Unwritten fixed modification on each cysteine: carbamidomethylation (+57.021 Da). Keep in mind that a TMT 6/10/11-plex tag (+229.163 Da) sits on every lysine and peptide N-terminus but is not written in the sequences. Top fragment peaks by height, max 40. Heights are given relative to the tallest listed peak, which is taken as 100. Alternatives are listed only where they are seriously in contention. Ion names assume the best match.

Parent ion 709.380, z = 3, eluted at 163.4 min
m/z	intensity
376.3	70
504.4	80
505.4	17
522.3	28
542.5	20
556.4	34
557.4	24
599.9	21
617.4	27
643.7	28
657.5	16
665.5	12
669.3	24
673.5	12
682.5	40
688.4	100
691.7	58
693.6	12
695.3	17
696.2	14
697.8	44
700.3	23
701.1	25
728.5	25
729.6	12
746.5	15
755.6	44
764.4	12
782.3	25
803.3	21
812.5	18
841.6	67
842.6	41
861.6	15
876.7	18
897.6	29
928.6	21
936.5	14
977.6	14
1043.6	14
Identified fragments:
376.3  y1
504.4  y2
617.4  y3
764.4  y4
936.5  y6
542.5  y7²⁺
599.9  y8²⁺
643.7  y9²⁺
556.4  b3
657.5  b4
728.5  b5
841.6  b6
928.6  b7
1043.6  b8
522.3  b8²⁺
755.6  b12²⁺
746.5  b12-H2O²⁺ or y4-H2O
505.4  y2 isotope
729.6  b5 isotope
842.6  b6 isotope
Best match: NLVTALSDM[Oxidation]GDM[Oxidation]LQK
How sure: high, 99%
Modified residues: oxidation on M9 and oxidation on M12
Formula: C84[13C]8H158N20[15N]2O30S2
Calculated mass: 2125.1165 Da
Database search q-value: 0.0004
Protein match: Collagen alpha-1(XV) chain (Col15a1, O35206)
Order taken from the database: N1-V3, G10-D11

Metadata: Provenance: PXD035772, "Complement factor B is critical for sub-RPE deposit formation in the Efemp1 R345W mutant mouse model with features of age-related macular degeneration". The sample was prepared from Mus musculus. The digest was prepared with trypsin. Setup: Orbitrap Fusion Lumos, CID. Fragment m/z values are accurate only to about 0.5.